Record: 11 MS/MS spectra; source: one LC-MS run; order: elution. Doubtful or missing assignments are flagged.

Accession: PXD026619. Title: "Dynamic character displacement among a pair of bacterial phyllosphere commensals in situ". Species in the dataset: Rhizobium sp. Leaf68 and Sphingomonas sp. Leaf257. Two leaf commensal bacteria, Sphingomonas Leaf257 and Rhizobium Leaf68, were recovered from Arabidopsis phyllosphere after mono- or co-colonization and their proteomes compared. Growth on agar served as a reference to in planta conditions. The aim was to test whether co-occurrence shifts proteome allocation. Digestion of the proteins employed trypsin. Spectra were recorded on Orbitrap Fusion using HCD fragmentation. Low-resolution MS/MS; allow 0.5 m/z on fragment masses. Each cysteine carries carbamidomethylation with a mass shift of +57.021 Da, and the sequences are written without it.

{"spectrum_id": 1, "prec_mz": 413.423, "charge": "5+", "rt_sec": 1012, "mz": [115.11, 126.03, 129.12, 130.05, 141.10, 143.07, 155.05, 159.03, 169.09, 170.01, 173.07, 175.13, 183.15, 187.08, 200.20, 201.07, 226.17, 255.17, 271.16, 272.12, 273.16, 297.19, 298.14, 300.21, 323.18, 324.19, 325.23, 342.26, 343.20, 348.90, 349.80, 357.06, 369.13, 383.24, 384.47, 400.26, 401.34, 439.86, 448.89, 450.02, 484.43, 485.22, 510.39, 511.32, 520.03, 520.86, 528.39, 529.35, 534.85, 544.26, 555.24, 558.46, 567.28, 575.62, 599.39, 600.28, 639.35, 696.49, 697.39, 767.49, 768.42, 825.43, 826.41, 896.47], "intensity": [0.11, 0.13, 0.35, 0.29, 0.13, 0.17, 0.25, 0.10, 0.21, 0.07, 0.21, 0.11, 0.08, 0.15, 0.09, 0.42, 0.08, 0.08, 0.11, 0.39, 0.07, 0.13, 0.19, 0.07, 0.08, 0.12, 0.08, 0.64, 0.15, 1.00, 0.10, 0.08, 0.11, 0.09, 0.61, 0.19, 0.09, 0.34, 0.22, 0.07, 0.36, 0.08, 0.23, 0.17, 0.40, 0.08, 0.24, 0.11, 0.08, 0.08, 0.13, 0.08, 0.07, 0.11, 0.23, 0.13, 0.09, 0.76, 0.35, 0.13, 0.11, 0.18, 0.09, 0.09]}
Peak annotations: nothing assigned
Call: unassigned

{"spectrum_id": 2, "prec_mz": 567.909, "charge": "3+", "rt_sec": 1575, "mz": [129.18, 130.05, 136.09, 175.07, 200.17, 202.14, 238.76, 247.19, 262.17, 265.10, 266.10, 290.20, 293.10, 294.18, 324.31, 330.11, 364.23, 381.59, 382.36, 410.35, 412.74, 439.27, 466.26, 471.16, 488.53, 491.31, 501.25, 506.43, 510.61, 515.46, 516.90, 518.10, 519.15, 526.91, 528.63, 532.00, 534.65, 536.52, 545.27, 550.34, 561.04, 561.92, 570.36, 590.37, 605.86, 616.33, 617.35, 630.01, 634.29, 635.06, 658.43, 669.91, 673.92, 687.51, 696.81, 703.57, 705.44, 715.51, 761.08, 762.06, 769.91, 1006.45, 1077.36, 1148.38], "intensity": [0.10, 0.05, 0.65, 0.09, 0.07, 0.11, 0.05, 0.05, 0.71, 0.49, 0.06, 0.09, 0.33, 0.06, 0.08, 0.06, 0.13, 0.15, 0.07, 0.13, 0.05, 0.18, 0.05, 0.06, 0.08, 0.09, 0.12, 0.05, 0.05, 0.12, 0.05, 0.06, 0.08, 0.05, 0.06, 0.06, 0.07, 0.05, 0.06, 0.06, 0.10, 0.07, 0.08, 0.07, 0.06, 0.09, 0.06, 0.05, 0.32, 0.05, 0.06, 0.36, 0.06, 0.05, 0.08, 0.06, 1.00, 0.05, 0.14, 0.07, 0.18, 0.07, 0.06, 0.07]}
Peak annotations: y1 +R at 175.07; y2 +S at 262.17; y4 +ND at 491.31; y5++ +R at 324.31; y6++ +D at 381.59; y7++ +D at 439.27; y9++ +FD at 570.36; y10++ +A at 605.86; y11++ +G at 634.29; y12++ +A at 669.91; y13++ +A at 705.44; y14++ +E at 769.91; b2 +YE at 293.10; b3 +A at 364.23; y14-H2O++ at 761.08; b6-H2O at 545.27; a2 at 265.10; imm. Y at 136.09
Call: YEAAGAFDDDRNDSR (99%)

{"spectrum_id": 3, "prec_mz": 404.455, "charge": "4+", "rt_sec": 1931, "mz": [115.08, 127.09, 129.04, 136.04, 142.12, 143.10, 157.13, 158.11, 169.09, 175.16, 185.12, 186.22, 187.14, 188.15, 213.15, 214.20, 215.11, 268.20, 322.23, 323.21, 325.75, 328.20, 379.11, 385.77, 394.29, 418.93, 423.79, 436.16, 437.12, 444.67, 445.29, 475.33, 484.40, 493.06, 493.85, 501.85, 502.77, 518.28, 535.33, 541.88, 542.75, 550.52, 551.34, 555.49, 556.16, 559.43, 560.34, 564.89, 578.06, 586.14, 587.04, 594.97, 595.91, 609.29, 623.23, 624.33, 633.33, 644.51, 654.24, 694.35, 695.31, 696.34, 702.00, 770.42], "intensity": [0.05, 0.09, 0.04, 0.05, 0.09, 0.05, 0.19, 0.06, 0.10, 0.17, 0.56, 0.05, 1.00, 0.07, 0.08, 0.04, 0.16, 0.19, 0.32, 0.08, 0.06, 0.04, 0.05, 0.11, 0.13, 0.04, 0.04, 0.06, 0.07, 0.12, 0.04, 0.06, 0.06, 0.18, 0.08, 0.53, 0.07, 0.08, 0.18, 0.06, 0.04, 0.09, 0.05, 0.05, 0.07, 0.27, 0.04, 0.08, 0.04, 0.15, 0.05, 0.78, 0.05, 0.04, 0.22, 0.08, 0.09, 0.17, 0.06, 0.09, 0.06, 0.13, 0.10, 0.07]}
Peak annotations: y1 +R at 175.16; y2 +F at 322.23; y4 +GR at 535.33; y4++ at 268.20; y6++ +HD at 394.29; y7++ +T at 444.67; y8++ +N at 501.85; y9++ +N[Deamidated] at 559.43; y10++ +A at 594.97; y11++ +V at 644.51; y12++ +D at 702.00; b2 +LV at 213.15; b3 +D at 328.20; y1-H2O at 157.13; y5-NH3 at 633.33; y6-NH3 at 770.42; y9-H2O++ at 550.52; a2 at 185.12
Call: LVDVAN[Deamidated]NTHDGRFR (75%); or LVDVANN[Deamidated]THDGRFR (20%)
Same sequence; the site is what is uncertain.

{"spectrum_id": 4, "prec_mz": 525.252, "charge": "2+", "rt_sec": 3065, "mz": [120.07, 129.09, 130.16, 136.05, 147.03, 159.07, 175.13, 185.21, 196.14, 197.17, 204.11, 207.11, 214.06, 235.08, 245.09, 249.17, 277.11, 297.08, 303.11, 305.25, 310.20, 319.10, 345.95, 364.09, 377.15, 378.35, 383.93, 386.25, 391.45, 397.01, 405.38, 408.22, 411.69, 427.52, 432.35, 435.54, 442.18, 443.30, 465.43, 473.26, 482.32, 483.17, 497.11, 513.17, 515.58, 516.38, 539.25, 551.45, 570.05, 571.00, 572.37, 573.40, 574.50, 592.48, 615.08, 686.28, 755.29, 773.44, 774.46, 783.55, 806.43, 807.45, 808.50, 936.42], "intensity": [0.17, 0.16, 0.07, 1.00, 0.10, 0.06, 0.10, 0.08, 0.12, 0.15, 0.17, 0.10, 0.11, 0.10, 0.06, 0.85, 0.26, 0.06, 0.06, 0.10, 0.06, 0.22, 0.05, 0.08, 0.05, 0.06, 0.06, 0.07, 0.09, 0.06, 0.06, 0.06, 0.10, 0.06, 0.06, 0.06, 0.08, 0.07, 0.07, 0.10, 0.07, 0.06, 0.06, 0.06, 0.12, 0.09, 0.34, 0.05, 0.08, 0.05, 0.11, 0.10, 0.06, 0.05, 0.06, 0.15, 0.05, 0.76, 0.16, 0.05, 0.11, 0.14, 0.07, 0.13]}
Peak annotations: y1 +K at 147.03; y2 +G at 204.11; y3 +N[Deamidated] at 319.10; y4 +Y at 482.32; y5 +G at 539.25; y6 +F at 686.28; y7 +S at 773.44; y8 +Y at 936.42; b2 +LY at 277.11; b3 +S at 364.09; y1-H2O at 129.09; y7-H2O at 755.29; a2 at 249.17; imm. F at 120.07; imm. Y at 136.05; y7 isotope at 774.46
Call: LYSFGYN[Deamidated]GK (99%)

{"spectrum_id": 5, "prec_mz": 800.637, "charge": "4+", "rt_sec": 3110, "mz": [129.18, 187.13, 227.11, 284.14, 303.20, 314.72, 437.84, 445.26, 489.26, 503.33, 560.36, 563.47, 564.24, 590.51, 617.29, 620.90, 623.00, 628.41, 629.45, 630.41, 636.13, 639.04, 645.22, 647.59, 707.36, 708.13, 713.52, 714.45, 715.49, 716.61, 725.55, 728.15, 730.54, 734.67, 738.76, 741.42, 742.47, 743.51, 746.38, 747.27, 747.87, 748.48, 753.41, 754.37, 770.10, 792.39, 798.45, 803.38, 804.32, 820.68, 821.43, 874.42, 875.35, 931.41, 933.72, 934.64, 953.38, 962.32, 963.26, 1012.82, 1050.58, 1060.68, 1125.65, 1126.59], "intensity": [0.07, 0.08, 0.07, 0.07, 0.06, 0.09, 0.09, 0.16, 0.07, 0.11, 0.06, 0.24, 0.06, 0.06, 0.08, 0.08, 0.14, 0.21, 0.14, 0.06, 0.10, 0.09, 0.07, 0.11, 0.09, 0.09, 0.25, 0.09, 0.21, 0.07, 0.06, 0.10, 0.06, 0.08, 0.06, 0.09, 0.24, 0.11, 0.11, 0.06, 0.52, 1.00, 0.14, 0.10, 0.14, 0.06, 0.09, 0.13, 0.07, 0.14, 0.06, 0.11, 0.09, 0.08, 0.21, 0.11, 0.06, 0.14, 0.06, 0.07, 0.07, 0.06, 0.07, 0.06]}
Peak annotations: y2 +RK at 303.20; y5 +PVE at 628.41; y5++ at 314.72; y6 +L at 741.42; y7 +G at 798.45; y10 +PET at 1125.65; y10++ at 563.47; y11++ +D at 620.90; y13++ +GQ at 713.52; y15++ +TL at 820.68; y17++ +PE at 933.72; y17+++ at 623.00; y18++ +G at 962.32; b4 at 503.33; b5 +G at 560.36; b6 +G at 617.29; b7 +E at 746.38; b8 +G at 803.38; b9 +A at 874.42; b9++ at 437.84; b10 +G at 931.41; b13++ +EDT at 639.04; b7 isotope at 747.27; b8 isotope at 804.32; y10 isotope at 1126.59
Call: RFAQGGEGAGEDTGPETLGQDPETGLPVERK as its M+1 isotope (80%); or RFAQGGEGAGEDTGPETLGQ[Deamidated]DPETGLPVERK (5%)

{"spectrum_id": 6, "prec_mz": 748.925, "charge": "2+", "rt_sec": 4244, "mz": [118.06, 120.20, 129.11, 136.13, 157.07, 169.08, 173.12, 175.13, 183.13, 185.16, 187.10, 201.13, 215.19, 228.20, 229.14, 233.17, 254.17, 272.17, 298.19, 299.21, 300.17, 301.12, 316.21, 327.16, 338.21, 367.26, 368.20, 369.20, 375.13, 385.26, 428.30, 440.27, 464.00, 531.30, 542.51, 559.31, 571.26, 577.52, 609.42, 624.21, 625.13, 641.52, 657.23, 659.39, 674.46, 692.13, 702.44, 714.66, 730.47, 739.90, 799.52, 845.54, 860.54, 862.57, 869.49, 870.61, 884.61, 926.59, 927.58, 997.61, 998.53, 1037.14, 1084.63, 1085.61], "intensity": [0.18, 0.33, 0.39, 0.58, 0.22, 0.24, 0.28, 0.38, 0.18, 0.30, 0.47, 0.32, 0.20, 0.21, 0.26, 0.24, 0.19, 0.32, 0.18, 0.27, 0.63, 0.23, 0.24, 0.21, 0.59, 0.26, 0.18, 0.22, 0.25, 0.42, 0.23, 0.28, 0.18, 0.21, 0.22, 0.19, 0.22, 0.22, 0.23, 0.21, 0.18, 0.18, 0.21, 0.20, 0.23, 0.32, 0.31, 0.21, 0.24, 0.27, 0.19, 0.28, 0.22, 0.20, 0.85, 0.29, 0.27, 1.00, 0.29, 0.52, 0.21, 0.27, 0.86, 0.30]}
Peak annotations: y1 +R at 175.13; y5 at 531.30; y6 +Q at 659.39; y8 +PI at 869.49; y9 +G at 926.59; y9++ at 464.00; y10 +A at 997.61; y11 +S at 1084.63; b2 +IN[Deamidated] at 229.14; b3 +A at 300.17; b6 +ISA at 571.26; y1-H2O at 157.07; y2-H2O at 228.20; y3-H2O at 299.21; a2 at 201.13; a3 at 272.17; a4 at 385.26; parent-H2O++ at 739.90; y8 isotope at 870.61; y9 isotope at 927.58; y10 isotope at 998.53; y11 isotope at 1085.61
Call: IN[Deamidated]AISAGPIQTLAAR (95%)

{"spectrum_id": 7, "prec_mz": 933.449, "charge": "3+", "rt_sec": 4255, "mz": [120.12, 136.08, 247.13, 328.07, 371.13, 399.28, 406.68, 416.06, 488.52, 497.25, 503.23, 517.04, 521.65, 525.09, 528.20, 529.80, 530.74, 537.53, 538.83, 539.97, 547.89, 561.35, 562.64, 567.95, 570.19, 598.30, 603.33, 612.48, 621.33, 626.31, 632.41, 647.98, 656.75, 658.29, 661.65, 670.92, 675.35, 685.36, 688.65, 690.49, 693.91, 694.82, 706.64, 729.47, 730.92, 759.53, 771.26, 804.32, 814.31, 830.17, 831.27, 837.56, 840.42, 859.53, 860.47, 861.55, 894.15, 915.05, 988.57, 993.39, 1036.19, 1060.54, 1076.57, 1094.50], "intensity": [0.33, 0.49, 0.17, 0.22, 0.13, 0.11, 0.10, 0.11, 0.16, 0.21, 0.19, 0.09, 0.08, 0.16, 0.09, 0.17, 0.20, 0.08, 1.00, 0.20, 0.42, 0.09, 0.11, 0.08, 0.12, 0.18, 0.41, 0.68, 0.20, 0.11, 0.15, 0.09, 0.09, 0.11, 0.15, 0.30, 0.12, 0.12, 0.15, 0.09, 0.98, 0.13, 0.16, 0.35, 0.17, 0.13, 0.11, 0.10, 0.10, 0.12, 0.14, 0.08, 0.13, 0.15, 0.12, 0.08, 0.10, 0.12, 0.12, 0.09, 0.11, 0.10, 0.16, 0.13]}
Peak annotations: y4 at 503.23; y5 +E at 632.41; y7 +NL at 859.53; y8 +E at 988.57; y12++ at 693.91; y13++ +A at 729.47; b8 at 658.29; b9 +T at 759.53; b10++ +A at 416.06; b11 +Y at 993.39; b11++ at 497.25; b12 +T at 1094.50; b12++ at 547.89; b13++ +F at 621.33; b14++ +V at 670.92; b15++ +A at 706.64; b12-H2O at 1076.57; b13-H2O++ at 612.48; imm. F at 120.12; imm. Y at 136.08
Call: TGRGGATGTAYTFVAPDDAENLENIEK as its M+1 isotope (99%)

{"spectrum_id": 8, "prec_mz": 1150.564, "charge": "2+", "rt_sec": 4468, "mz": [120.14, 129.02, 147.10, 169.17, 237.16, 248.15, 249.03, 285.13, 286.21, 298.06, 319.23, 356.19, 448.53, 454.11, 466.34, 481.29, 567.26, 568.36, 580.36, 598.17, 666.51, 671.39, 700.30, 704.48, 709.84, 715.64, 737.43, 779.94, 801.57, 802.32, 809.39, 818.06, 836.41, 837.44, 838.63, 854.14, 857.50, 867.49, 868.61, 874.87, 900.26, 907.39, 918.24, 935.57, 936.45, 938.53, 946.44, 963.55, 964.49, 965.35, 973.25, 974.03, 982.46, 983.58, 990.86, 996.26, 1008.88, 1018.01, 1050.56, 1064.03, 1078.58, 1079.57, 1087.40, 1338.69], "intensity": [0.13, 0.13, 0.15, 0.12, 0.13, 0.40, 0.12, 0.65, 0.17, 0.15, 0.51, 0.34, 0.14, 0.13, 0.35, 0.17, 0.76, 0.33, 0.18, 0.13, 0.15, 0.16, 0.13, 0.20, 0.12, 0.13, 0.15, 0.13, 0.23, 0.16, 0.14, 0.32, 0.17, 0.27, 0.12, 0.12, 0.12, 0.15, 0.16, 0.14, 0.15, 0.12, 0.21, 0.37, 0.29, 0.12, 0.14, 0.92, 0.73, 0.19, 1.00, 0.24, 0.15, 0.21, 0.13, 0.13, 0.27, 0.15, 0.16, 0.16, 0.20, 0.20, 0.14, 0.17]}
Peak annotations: y1 +K at 147.10; y2 +T at 248.15; y3 +A at 319.23; y4 +F at 466.34; y5 +T at 567.26; y6 +V at 666.51; y7 +A at 737.43; y9 +PE at 963.55; y10 +D at 1078.58; y15++ at 801.57; y16++ +F at 874.87; y18++ +PV at 973.25; b3 +GVQ at 285.13; b4 +A at 356.19; b8 at 836.41; b9 +V at 935.57; b10 +N[Deamidated] at 1050.56; b16++ at 818.06; b17++ +V at 867.49; a7 at 671.39; a11 at 1079.57; a2 or y1-H2O at 129.02; imm. F at 120.14; y5 isotope at 568.36
Call: GVQAPVFHVN[Deamidated]GDDPEAVTFATK (90%)

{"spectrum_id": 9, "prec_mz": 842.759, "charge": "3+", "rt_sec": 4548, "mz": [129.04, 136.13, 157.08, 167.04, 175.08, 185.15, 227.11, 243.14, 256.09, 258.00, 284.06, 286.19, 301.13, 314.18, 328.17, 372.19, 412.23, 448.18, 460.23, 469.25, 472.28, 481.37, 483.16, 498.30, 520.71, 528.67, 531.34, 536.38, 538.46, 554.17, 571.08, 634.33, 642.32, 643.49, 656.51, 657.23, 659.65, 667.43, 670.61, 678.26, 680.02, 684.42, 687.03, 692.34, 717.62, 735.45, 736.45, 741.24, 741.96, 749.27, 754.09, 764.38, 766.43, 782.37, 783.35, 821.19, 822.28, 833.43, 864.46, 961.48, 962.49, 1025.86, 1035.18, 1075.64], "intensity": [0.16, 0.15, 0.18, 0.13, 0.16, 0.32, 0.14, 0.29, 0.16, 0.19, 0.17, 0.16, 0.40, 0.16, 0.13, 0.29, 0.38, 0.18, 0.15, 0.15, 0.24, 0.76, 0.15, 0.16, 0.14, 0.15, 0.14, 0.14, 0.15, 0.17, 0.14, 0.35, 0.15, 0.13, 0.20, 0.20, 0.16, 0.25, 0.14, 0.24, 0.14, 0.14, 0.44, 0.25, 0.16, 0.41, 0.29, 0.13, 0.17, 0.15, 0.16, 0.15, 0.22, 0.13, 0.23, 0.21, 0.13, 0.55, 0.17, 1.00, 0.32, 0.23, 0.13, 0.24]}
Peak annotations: y1 +R at 175.08; y4 +ATT at 448.18; y6 +GE at 634.33; y7 +T at 735.45; y8 +E at 864.46; y9 +P at 961.48; y10 +N at 1075.64; y10++ at 538.46; y13++ +PSI at 687.03; b2 +AI at 185.15; b3 +A at 256.09; b5 +NQ at 498.30; b6 +W at 684.42; b7 +V at 783.35; b2-H2O at 167.04; b6-NH3 at 667.43; b7-NH3 at 766.43; a2 or y1-H2O at 157.08; y9++ or b5-NH3 at 481.37; y9 isotope at 962.49
Call: AIANQWVIEQPSINPETGEATTR as its M+1 isotope (98%)

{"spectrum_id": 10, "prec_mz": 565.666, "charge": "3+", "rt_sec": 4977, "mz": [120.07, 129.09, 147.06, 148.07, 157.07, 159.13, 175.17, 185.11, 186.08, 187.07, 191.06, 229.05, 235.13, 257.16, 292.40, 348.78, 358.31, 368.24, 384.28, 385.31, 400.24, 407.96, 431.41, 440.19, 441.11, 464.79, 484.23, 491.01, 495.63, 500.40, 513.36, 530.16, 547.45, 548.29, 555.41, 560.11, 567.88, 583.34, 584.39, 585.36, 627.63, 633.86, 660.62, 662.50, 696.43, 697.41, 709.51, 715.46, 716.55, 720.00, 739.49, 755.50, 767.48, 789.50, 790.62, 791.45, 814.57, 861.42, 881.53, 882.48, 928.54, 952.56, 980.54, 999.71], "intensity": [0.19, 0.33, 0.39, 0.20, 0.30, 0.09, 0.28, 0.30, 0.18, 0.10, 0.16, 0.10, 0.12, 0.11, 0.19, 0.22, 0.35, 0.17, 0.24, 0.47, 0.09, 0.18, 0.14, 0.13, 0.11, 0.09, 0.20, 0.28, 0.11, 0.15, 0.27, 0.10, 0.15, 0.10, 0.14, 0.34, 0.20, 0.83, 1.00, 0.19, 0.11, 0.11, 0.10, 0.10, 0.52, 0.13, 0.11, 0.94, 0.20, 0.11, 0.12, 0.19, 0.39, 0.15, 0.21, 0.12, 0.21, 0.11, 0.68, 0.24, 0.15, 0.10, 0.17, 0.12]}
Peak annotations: y1 +R at 175.17; y3 +PL at 385.31; y4 +K at 513.36; y5 +A at 584.39; y6 +M at 715.46; y6++ at 358.31; y7 +V at 814.57; y7++ at 407.96; y8 +N at 928.54; y8++ at 464.79; y9 +A at 999.71; y9++ at 500.40; y13++ at 720.00; b2 +[Carbamyl]-GR at 257.16; b2++ at 129.09; b4 +LN at 484.23; b5 +V at 583.34; b5++ at 292.40; b6 +L at 696.43; b6++ at 348.78; b7 +A at 767.48; b7++ at 384.28; b8 +N at 881.53; b9 +V at 980.54; b9++ at 491.01; y1-H2O at 157.07; y3-NH3 at 368.24; b10-H2O++ at 547.45; a5 at 555.41; y5 isotope at 585.36; y6 isotope at 716.55; b8 isotope at 882.48
Call: [Carbamyl]-GRLNVLANVMAKPLR (70%); or other (30%)

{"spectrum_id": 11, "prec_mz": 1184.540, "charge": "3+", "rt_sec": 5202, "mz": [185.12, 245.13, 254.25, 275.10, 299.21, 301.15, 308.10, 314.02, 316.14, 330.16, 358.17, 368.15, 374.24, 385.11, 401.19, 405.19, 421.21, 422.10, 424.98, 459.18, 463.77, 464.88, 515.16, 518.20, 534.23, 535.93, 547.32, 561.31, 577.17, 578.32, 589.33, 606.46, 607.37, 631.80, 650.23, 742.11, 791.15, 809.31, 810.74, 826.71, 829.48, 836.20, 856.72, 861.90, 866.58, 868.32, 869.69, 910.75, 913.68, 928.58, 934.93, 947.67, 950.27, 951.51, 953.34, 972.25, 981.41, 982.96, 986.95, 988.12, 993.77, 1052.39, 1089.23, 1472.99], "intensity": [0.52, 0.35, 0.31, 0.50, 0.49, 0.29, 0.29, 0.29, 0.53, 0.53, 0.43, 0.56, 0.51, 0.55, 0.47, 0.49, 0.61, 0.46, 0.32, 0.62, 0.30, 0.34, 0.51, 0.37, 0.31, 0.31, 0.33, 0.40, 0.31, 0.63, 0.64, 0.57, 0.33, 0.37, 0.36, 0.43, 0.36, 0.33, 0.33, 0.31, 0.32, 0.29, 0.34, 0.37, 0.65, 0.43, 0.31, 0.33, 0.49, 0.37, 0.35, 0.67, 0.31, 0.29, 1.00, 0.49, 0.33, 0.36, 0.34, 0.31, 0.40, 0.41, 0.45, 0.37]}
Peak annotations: y5 at 577.17; y7 +TM at 809.31; y8 +G at 866.58; y9 +S at 953.34; y10 +V at 1052.39; y27+++ at 950.27; b2 +LA at 185.12; b3 +N at 299.21; b4 +C at 459.18; b5 +F at 606.46; b8 +PMI at 947.67
Call: LANCFPMIPSGAAHTDM[Oxidation]ILQANEVSGTMDDEAK as its M+1 isotope (75%); or LANCFPM[Oxidation]IPSGAAHTDMILQANEVSGTMDDEAK as its M+1 isotope (10%)
Same sequence; the site is what is uncertain.